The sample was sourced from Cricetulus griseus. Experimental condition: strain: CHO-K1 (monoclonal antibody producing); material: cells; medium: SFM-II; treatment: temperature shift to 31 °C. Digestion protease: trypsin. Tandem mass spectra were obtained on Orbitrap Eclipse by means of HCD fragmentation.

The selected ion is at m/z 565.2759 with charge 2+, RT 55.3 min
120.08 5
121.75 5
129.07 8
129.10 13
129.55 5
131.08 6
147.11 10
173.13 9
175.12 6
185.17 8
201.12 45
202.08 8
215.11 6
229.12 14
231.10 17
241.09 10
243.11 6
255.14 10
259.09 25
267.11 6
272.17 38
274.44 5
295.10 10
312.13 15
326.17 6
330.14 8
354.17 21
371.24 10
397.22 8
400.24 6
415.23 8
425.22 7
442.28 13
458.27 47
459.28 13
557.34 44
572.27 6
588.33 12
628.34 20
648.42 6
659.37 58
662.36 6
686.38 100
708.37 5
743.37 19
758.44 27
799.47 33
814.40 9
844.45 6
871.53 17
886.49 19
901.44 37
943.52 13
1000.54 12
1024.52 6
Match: DISADGEPLGR - 99%
PTMs: none; Calculated mass: 1128.5411 Da; Error: -3.4 ppm; Intensity explained: 19%; Backbone bonds with an ion: 6 of 10; Observed mass: 1128.537 Da; Residues the ladder does not order: D1-I2, G6-E7, P8-G10
Peak annotations:
  201.12 a2
  901.44 y9
  628.34 y6
  743.37 y7
  229.12 b2
  442.28 y4
  814.40 y8
  175.12 y1
  215.11 y2-NH3